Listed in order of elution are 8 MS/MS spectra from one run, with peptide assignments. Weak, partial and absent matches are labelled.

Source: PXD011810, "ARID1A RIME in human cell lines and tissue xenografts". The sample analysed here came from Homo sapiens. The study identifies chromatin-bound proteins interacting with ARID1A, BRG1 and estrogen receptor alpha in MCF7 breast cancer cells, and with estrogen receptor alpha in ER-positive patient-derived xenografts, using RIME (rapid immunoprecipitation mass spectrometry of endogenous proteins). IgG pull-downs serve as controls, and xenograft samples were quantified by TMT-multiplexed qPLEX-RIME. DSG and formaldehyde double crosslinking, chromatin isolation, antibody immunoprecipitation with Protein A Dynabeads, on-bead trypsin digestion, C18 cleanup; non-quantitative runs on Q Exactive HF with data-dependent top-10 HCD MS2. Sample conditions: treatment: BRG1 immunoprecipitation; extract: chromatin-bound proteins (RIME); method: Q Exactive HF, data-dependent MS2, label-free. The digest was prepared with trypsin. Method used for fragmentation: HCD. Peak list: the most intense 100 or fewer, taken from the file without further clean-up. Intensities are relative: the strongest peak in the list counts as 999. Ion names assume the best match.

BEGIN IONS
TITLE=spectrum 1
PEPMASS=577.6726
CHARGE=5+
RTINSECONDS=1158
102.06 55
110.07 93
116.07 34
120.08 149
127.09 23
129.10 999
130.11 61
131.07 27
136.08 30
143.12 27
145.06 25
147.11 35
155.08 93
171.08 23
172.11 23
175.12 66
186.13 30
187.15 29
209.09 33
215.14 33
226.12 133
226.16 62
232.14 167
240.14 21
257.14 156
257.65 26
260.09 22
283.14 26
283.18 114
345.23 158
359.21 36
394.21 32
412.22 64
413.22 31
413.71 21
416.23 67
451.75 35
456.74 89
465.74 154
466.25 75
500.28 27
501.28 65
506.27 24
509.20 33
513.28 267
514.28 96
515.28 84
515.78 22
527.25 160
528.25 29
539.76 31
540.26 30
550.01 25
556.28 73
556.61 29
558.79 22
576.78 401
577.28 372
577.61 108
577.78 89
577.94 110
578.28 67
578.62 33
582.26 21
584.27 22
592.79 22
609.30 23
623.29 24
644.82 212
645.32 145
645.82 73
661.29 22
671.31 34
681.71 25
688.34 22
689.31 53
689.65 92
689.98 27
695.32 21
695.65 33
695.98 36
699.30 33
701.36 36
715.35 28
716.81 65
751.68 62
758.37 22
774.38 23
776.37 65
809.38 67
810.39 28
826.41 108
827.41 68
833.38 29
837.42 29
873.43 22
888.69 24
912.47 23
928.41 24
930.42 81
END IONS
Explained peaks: y1 +R (175.12) | y3 +PS (359.21) | y4 +G (416.23) | y5 +P (513.28) | y5(2+) (257.14) | y7 +ST (701.36) | b9(2+) (465.74) | b10(2+) +V (515.28) | b11(2+) +S (558.79) | b13(2+) +GD (644.82) | b16(2+) +FDD (833.38) | b18(2+) +GH (930.42) | b20(3+) +HS (695.32) | b9-H2O (912.47) | b9-H2O(2+) (456.74) | b10-H2O(2+) (506.27) | SGD internal (260.09) | immonium H (110.07) | immonium F (120.08) | y5(2+) iso1 (257.65) | b9(2+) iso1 (466.25) | y5 iso1 (514.28) | b10(2+) iso1 (515.78) | b13(2+) iso1 (645.32) | b13(2+) iso2 (645.82) | b20(3+) iso1 (695.65) | b20(3+) iso2 (695.98)
Potential peptides: {"RRATSPSSSVSGDFDDGHHSVSTPGPSR at M+1": "90%"}

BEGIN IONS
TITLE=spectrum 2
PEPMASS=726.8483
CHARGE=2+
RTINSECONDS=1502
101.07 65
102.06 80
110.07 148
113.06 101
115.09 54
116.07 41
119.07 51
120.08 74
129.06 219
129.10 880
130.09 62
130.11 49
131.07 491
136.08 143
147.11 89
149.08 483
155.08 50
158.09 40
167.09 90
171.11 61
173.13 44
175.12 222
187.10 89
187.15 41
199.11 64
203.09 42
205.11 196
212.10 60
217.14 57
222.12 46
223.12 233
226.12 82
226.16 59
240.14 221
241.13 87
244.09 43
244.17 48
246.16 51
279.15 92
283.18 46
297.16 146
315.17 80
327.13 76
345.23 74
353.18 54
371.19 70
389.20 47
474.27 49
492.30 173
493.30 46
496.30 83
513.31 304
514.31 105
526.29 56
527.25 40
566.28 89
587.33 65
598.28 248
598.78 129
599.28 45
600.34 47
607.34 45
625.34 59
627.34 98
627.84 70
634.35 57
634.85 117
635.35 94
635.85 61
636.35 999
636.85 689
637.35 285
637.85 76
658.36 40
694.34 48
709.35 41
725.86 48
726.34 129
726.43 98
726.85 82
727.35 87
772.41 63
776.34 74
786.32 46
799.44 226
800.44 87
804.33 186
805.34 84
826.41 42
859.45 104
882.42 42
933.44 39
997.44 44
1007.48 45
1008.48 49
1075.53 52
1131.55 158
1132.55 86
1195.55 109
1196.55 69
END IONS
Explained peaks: y1 +R (175.12) | y3 +GL (345.23) | y4 +F (492.30) | y7 +M[Oxidation]QN[Deamidated] (882.42) | y8 +D (997.44) | y10 +PT (1195.55) | y10(2+) (598.28) | y1-NH3 (158.09) | y8-CH4SO (933.44) | y10-CH4SO (1131.55) | y10-CH4SO(2+) (566.28) | b2-H2O (240.14) | a1 (102.06) | prec(2+) (726.85) | immonium Q (101.07) | immonium F (120.08) | y4 iso1 (493.30) | y10(2+) iso1 (598.78) | y10(2+) iso2 (599.28) | prec(2+) iso1 (727.35) | y10-CH4SO iso1 (1132.55) | y10 iso1 (1196.55)
Potential peptides: {"EKPTDM[Oxidation]QN[Deamidated]FGLR": "80%", "EKPTDM[Oxidation]Q[Deamidated]NFGLR": "10%"}
Positional isomers that this scan does not fully resolve.

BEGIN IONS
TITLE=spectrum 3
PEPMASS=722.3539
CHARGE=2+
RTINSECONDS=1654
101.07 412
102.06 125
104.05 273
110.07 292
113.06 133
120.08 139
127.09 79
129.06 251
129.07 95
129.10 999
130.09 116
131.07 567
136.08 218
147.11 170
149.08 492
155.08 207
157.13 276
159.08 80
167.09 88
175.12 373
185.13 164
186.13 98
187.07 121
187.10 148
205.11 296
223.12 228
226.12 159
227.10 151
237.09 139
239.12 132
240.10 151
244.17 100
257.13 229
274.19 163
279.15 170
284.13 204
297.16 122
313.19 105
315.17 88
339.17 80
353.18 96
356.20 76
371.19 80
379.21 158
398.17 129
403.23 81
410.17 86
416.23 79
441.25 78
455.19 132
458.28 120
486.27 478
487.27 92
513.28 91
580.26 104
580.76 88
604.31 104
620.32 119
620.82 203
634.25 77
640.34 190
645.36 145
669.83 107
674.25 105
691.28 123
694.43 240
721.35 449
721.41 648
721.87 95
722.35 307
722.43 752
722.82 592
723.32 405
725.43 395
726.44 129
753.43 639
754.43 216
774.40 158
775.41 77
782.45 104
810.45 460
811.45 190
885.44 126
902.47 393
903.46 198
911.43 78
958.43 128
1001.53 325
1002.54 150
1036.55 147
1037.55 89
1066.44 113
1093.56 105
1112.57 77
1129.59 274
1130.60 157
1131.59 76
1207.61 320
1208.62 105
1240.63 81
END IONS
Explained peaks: y2 +MS (237.09) | y6 (634.25) | y7 +G (691.28) | y10 +PGI (958.43) | b4 (486.27) | b6 +PG (640.34) | b7 +I (753.43) | b8 +G (810.45) | b10 +PE (1036.55) | b11 +G (1093.56) | b12 +N (1207.61) | b12(2+) (604.31) | b13(2+) +M (669.83) | y7-NH3 (674.25) | a4 (458.28) | a7 (725.43) | a8 (782.45) | prec(2+) (722.35) | EPG internal (284.13) | PEGN internal (398.17) | immonium E (102.06) | immonium M (104.05) | b4 iso1 (487.27) | a7 iso1 (726.44) | b7 iso1 (754.43) | b8 iso1 (811.45) | b10 iso1 (1037.55) | b12 iso1 (1208.62)
Potential peptides: {"VRTEPGIGPEGNMS": "99%"}

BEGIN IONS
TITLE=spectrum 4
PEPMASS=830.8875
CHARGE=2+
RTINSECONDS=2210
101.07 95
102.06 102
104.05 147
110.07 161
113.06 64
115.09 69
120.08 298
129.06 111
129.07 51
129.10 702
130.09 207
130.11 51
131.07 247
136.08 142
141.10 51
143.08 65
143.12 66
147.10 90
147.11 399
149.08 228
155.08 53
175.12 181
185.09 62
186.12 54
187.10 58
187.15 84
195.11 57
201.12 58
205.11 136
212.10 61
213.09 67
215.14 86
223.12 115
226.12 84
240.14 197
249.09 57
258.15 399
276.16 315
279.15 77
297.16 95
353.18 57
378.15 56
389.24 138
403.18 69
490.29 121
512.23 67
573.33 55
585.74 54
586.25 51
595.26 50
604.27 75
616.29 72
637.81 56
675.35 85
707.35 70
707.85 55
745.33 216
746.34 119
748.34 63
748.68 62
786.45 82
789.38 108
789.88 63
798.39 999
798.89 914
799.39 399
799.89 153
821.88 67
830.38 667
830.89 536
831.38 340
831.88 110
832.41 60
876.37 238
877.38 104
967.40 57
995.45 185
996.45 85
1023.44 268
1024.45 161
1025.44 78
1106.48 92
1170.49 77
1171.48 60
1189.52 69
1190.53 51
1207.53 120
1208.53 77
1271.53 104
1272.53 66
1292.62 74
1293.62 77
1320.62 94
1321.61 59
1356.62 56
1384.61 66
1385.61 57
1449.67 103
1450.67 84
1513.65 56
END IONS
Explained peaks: y1 +K (147.11) | y2 +E (276.16) | y3 +I (389.24) | y4 +T (490.29) | y11(2+) (707.35) | b3 +MDR (403.18) | b5 +NV (616.29) | b6 +E (745.33) | b7 +M (876.37) | b8 +F (1023.44) | b8(2+) (512.23) | b9 +M[Oxidation] (1170.49) | b9(2+) (585.74) | b10 +T (1271.53) | b11 +I (1384.61) | b12 +E (1513.65) | y1-H2O (129.10) | y1-NH3 (130.09) | y2-H2O (258.15) | y5-CH4SO (573.33) | y11-CH4SO(2+) (675.35) | b9-CH4SO (1106.48) | b10-CH4SO (1207.53) | b11-CH4SO (1320.62) | b12-CH4SO (1449.67) | a8 (995.45) | a11 (1356.62) | prec-CH4SO(2+) (798.39) | prec-NH3(2+) (821.88) | immonium E (102.06) | immonium M (104.05) | immonium F (120.08) | y1-H2O iso1 (130.11) | b9(2+) iso1 (586.25) | y11(2+) iso1 (707.85) | b6 iso1 (746.34) | prec-CH4SO(2+) iso1 (798.89) | prec-CH4SO(2+) iso2 (799.39) | prec-CH4SO(2+) iso3 (799.89) | b7 iso1 (877.38) | a8 iso1 (996.45) | b8 iso1 (1024.45) | b10-CH4SO iso1 (1208.53) | b10 iso1 (1272.53) | b11-CH4SO iso1 (1321.61) | b11 iso1 (1385.61) | b12-CH4SO iso1 (1450.67)
Potential peptides: {"MDRNVEMFM[Oxidation]TIEK at M+1": "99%"}

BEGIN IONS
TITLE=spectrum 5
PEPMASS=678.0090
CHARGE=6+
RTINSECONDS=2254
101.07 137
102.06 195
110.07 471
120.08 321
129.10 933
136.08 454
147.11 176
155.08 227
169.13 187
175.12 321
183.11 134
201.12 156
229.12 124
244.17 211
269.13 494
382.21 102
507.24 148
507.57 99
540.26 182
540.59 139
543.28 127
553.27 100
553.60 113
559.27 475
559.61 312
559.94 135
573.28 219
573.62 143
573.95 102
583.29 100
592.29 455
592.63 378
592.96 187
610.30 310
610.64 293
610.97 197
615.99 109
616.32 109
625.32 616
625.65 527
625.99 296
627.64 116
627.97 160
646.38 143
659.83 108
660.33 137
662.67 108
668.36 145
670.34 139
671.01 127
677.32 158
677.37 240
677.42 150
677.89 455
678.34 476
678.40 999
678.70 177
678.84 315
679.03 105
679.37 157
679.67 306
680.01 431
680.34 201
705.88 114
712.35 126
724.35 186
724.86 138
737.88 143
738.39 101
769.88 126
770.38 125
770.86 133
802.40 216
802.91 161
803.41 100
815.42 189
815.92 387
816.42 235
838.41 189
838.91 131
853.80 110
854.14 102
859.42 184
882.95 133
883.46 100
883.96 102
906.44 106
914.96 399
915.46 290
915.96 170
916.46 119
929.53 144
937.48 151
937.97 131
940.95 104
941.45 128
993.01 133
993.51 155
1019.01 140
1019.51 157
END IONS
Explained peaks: y1 +K (147.11) | y5 (646.38) | y10(2+) (659.83) | y11(2+) +E (724.35) | y15(2+) (914.96) | y15(3+) (610.30) | b14(2+) (769.88) | b15(2+) +H (838.41) | b15(3+) (559.27) | b16(3+) +V (592.29) | b17(2+) +V (937.48) | b17(3+) (625.32) | b18(2+) +Y (1019.01) | b18(3+) (679.67) | y1-H2O (129.10) | y15-CH4SO(2+) (882.95) | y15-NH3(2+) (906.44) | PGN internal (269.13) | PGNL internal (382.21) | immonium Q (101.07) | immonium E (102.06) | immonium H (110.07) | immonium Y (136.08) | b15(3+) iso1 (559.61) | b15(3+) iso2 (559.94) | b16(3+) iso1 (592.63) | b16(3+) iso2 (592.96) | y15(3+) iso1 (610.64) | y15(3+) iso2 (610.97) | b17(3+) iso1 (625.65) | b17(3+) iso2 (625.99) | y10(2+) iso1 (660.33) | b18(3+) iso1 (680.01) | b18(3+) iso2 (680.34) | y11(2+) iso1 (724.86) | b14(2+) iso1 (770.38) | b15(2+) iso1 (838.91) | y15-CH4SO(2+) iso1 (883.46) | y15-CH4SO(2+) iso2 (883.96) | y15(2+) iso1 (915.46) | y15(2+) iso2 (915.96) | y15(2+) iso3 (916.46) | b17(2+) iso1 (937.97) | b18(2+) iso1 (1019.51)
Potential peptides: {"RHQGTVTEDKNNASHVVYPVPGNLEEEEWVRPVM[Oxidation]K at M+2": "90%"}

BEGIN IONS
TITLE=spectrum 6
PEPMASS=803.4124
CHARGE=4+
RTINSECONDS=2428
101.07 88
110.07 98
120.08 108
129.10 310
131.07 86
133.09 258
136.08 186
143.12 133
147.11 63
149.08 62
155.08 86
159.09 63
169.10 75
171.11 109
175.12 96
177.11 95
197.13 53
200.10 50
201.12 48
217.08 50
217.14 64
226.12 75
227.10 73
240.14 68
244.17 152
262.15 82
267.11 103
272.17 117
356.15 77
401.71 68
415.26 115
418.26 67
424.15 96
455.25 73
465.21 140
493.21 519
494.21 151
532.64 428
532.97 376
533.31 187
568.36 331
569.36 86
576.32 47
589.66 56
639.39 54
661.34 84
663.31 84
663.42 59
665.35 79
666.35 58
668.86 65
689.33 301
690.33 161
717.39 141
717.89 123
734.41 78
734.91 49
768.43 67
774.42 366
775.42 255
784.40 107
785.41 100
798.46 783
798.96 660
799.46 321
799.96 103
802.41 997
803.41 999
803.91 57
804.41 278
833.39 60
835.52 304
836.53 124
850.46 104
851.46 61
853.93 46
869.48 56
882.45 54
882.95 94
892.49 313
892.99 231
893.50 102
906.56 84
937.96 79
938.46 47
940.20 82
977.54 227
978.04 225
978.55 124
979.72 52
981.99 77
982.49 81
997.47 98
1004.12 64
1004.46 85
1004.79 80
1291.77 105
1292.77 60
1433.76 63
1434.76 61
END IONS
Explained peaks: y1 +R (175.12) | y5 (568.36) | y8 +PGL (835.52) | y8(2+) (418.26) | y9 +A (906.56) | y12(2+) +DWE (668.86) | y13 +P (1433.76) | y13(2+) (717.39) | y16(2+) +TGD (853.93) | y17(2+) +G (882.45) | y19(2+) +AQ (981.99) | b8 (850.46) | y18-NH3(2+) (937.96) | a2 (217.14) | immonium Q (101.07) | immonium W (159.09) | y5 iso1 (569.36) | y13(2+) iso1 (717.89) | y8 iso1 (836.53) | b8 iso1 (851.46) | y17(2+) iso1 (882.95) | y18-NH3(2+) iso1 (938.46) | y19(2+) iso1 (982.49) | y13 iso1 (1434.76)
Potential peptides: {"MLKGPPPEPAASAAQGTGDPDWEAPGLPPAKR at M+1": "90%"}

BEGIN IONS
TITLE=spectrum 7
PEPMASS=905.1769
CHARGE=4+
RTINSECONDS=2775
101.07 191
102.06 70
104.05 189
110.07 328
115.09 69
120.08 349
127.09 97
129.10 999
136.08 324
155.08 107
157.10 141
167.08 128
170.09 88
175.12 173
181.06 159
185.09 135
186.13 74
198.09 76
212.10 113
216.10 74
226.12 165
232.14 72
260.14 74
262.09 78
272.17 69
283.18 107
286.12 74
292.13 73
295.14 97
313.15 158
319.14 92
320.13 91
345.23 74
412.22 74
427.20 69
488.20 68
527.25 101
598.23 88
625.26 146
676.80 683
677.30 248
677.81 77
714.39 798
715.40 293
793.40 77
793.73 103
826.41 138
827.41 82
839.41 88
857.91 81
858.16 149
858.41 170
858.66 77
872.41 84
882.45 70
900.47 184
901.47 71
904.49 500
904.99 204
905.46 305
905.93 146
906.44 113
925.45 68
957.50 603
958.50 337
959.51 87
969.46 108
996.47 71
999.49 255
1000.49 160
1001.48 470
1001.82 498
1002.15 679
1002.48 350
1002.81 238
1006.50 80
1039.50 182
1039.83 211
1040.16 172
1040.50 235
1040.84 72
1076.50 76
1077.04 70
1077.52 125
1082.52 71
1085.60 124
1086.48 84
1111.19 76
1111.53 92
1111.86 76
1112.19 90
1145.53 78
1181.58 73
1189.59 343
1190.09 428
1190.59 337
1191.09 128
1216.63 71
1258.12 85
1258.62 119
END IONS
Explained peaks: y1 +R (175.12) | y7 (714.39) | y8 +W (900.47) | y9 +G (957.50) | y10 +K (1085.60) | y11 +M (1216.63) | y20(2+) (1077.04) | y22(2+) +PQ (1189.59) | y22(3+) (793.40) | y23(2+) +H (1258.12) | y25(3+) +MQ (925.45) | y27(3+) +PM (1001.48) | y28(3+) +N (1039.50) | y30(3+) +SQ (1111.19) | y31(4+) +P (857.91) | b3 +MGP (286.12) | b6-NH3 (598.23) | PSQ-H2O internal (295.14) | PSQ internal (313.15) | PSQN internal (427.20) | PMMQ internal (488.20) | PMMQH internal (625.26) | immonium Q (101.07) | immonium E (102.06) | immonium M (104.05) | immonium H (110.07) | immonium Y (136.08) | y7 iso1 (715.40) | y22(3+) iso1 (793.73) | y31(4+) iso1 (858.16) | y31(4+) iso2 (858.41) | y31(4+) iso3 (858.66) | y8 iso1 (901.47) | y9 iso1 (958.50) | y9 iso2 (959.51) | y27(3+) iso1 (1001.82) | y27(3+) iso2 (1002.15) | y27(3+) iso3 (1002.48) | y28(3+) iso1 (1039.83) | y28(3+) iso2 (1040.16) | y28(3+) iso3 (1040.50) | y30(3+) iso1 (1111.53) | y30(3+) iso2 (1111.86) | y30(3+) iso3 (1112.19) | y22(2+) iso1 (1190.09) | y22(2+) iso2 (1190.59) | y22(2+) iso3 (1191.09) | y23(2+) iso1 (1258.62)
Potential peptides: {"MGPSQNPMMQHPQAASIYQSSEMKGWPSGNLAR at M+1": "85%"}

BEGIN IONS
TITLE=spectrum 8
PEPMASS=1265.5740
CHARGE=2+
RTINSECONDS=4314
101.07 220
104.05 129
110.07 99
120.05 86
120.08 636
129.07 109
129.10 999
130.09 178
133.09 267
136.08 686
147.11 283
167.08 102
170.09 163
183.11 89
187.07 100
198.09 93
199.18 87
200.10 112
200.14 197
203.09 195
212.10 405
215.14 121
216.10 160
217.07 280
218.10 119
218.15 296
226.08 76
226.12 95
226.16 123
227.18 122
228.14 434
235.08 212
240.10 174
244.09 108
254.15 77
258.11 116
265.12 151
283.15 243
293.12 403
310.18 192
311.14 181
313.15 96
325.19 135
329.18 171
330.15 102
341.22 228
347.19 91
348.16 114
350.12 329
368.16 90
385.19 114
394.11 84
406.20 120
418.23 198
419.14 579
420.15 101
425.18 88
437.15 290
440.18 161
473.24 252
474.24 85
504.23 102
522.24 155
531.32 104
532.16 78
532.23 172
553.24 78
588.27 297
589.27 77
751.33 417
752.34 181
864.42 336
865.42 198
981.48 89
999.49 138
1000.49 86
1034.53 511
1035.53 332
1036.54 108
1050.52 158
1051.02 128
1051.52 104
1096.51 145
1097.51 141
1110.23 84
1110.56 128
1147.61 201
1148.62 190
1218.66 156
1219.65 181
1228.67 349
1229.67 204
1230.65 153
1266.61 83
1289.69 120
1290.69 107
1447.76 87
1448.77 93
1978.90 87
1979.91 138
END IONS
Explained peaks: y1 +K (147.11) | y2 +Y (310.18) | y3 +Y (473.24) | y4 +D (588.27) | y5 +Y (751.33) | y6 +L (864.42) | y8 +GL (1034.53) | y9 +L (1147.61) | y10 +A (1218.66) | y11 +A (1289.69) | y13 +SA (1447.76) | y18 (1978.90) | b2 +AM (203.09) | b3 +M[Oxidation] (350.12) | b4 +S (437.15) | y1-H2O (129.10) | y1-NH3 (130.09) | b4-H2O (419.14) | b5-H2O (532.23) | M[Oxidation]SI-H2O internal (330.15) | M[Oxidation]SI internal (348.16) | immonium M (104.05) | immonium Y (136.08) | b4-H2O iso1 (420.15) | y3 iso1 (474.24) | y4 iso1 (589.27) | y5 iso1 (752.34) | y6 iso1 (865.42) | y8 iso1 (1035.53) | y8 iso2 (1036.54) | y9 iso1 (1148.62) | y10 iso1 (1219.65) | y11 iso1 (1290.69) | y13 iso1 (1448.77) | y18 iso1 (1979.91)
Potential peptides: {"AMM[Oxidation]SIN[Deamidated]GDEDSAAALGLLYDYYK at M+2": "90%"}